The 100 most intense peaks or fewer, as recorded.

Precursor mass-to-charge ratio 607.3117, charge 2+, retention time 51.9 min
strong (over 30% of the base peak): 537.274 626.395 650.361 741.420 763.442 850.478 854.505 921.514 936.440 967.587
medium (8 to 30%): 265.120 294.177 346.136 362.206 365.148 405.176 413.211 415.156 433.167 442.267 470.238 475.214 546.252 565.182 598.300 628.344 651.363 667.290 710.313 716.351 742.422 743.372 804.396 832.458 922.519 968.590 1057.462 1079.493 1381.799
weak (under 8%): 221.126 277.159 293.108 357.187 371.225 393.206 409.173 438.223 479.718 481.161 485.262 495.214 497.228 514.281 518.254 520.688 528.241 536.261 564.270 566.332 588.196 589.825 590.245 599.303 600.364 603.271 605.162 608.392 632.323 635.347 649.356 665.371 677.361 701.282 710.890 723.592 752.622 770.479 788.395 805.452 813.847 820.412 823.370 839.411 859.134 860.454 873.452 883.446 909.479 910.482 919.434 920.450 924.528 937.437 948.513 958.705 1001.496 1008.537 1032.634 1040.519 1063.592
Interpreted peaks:
  294.177 y2
  537.274 y4
  650.361 y5
  763.442 y6
  850.478 y7
  921.514 y8
  293.108 b2
  564.270 b5
  677.361 b6
  920.450 b8
  277.159 y2-NH3
  832.458 y7-H2O
  346.136 b3-H2O
  433.167 b4-H2O
  546.252 b5-H2O
  716.351 b7-H2O
  265.120 a2
  536.261 a5
  649.356 a6
  598.300 p-H2O^2+
  357.187 internal IGW
  371.225 internal SLIG
  651.363 y5 13C
  922.519 y8 13C
What it could be:
* EYASLIGWKF - 99%
Calculated monoisotopic mass: 1212.6179 Da | Precursor error: -7.5 ppm | Cleavages seen: 6 of 9 | Source protein: Myoferlin (MYOF, Q9NZM1) | Order not shown by the fragments: E1-Y2, G7-W8, K9-F10

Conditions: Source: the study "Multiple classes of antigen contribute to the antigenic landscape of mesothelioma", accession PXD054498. The sample was obtained from Homo sapiens. Recorded for this sample: material: pleural effusion cells; clinical group: epithelioid malignant pleural mesothelioma; extract: HLA class I peptides (W6/32 immunoprecipitation). No digest: the peptides were measured without adding a protease. The measurements were made on Bruker Daltonics timsTOF series.